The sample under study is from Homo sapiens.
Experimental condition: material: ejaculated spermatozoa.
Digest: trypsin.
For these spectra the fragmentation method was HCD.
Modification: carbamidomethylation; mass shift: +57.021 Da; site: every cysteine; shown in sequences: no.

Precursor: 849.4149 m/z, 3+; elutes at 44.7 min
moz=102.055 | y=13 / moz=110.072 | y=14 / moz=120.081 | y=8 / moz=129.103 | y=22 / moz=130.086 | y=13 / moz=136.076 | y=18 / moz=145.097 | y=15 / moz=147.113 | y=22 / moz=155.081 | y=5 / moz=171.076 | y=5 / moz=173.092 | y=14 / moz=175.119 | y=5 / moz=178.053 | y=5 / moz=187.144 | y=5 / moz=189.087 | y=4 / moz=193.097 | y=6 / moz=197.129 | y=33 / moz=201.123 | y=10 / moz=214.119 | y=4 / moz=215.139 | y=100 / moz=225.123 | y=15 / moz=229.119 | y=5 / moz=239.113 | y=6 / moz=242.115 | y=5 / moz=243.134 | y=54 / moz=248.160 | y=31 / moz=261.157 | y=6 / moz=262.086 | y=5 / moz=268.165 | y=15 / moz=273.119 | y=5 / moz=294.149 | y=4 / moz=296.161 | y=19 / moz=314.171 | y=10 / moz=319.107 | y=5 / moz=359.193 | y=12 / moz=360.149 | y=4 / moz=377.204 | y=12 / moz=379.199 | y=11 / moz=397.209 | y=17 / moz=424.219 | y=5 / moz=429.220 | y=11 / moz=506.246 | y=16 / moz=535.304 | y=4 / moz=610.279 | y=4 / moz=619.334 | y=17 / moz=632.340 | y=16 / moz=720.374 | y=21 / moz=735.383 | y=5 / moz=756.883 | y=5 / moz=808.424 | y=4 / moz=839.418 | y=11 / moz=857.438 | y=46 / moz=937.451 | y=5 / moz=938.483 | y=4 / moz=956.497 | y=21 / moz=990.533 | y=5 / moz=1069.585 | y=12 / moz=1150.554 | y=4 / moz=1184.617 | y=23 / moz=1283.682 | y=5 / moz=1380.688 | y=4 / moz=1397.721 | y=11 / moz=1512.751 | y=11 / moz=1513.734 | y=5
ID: ELATSTGNM(ox)LDNVDLVHTLEETK [99%]
Formula: C106H176N28O42S
Calculated mass: 2545.2218 Da
Precursor mass error: +0.4 ppm
Bond coverage: 15 of 22
Protein match: Dynein axonemal heavy chain 10 (DNAH10, Q8IVF4)
Measured neutral mass: 2545.223 Da
Marked peaks:
mz,ion
102.055,a1
110.072,immonium H
129.103,y1-18
130.086,y1-17
145.097,int(AT-28)
147.113,y1
155.081,int(AT-18)
171.076,int(TS-18)
173.092,int(AT)
189.087,int(TS)
201.123,int(LD-28)
214.119,int(NV)
215.139,a2
225.123,b2-18
229.119,int(LD)
239.113,int(HT)
243.134,b2
248.160,y2
262.086,int(NM(ox))
273.119,int(TGN)
296.161,b3-18
314.171,b3
319.107,int(GNM(ox))
359.193,y3-18
360.149,int(STGN)
377.204,y3
397.209,b4-18
429.220,y7^2
506.246,y4
535.304,y9^2
619.334,y5
720.374,y6
756.883,y13^2
839.418,y7-18
857.438,y7
938.483,y8-18
956.497,y8
1069.585,y9
1184.617,y10
1283.682,y11
1380.688,y12-17
1397.721,y12
1512.751,y13